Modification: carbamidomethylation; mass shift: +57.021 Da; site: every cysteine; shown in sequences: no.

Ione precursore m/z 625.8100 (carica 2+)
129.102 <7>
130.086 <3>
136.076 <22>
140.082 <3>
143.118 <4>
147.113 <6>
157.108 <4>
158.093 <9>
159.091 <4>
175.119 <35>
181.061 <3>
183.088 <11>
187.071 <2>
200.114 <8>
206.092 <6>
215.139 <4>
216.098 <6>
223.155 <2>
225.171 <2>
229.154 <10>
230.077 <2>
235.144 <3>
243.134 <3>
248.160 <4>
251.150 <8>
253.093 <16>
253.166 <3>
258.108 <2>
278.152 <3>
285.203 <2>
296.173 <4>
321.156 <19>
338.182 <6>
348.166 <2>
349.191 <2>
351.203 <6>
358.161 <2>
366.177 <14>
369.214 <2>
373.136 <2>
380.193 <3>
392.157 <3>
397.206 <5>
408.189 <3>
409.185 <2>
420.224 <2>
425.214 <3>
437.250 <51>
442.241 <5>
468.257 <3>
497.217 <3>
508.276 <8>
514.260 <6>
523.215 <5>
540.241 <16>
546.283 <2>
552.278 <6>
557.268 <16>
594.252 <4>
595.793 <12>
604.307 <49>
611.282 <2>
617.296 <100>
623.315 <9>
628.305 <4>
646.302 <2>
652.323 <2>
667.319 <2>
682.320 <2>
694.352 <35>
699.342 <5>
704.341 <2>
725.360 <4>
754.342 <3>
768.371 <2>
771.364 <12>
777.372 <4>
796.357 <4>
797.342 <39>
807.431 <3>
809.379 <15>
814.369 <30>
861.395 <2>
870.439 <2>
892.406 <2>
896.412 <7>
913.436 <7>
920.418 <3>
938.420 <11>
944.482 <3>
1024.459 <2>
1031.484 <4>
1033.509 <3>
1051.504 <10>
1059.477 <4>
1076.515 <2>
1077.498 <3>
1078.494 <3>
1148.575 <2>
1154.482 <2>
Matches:
1) [Carbamyl]-RLEDAADVYR, probability 0.99
Chemical formula: C52H83N17O19
Calculated mass: 1249.6051 Da
Mass error: +0.3 ppm
Share of listed intensity explained: 62%
Protein match: N-alpha-acetyltransferase 15, NatA auxiliary subunit (NAA15, Q9BXJ9)
Position in protein: 239-248
Taxon: Homo sapiens
Precursor neutral mass: 1249.605 Da
Residues the ladder does not order: none
Peak labels:
  136.076 imm Y
  157.108 y1-H2O
  158.093 y1-NH3
  175.119 y1
  187.071 internal-DA
  200.114 b1
  215.139 internal-LE-CO
  243.134 internal-LE
  258.108 internal-DAA
  285.203 a2
  296.173 b2-NH3
  321.156 y2-NH3
  338.182 y2
  358.161 internal-LED
  373.136 internal-DAAD
  420.224 y3-NH3
  425.214 b3-NH3
  437.250 y3
  442.241 b3
  540.241 b4-NH3
  552.278 y4
  557.268 b4
  611.282 b5-NH3
  617.296 precursor-NH3++
  623.315 y5
  628.305 b5
  682.320 b6-NH3
  694.352 y6
  699.342 b6
  796.357 b7-H2O
  797.342 b7-NH3
  809.379 y7
  814.369 b7
  896.412 b8-NH3
  913.436 b8
  920.418 y8-H2O
  938.420 y8
  1051.504 y9
  1059.477 b9-NH3

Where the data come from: Biological source: Homo sapiens. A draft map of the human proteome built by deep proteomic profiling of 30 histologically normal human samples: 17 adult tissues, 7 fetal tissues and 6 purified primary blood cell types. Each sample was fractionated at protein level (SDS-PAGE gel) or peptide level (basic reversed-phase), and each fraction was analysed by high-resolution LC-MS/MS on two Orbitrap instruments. The sample: clinical group: histologically normal; time: adult; material: monocytes; extract: basic reversed-phase peptide fractionation; method: basic reversed-phase fractionation, LTQ Orbitrap Elite; fraction: 27. Fragmentation was carried out by HCD.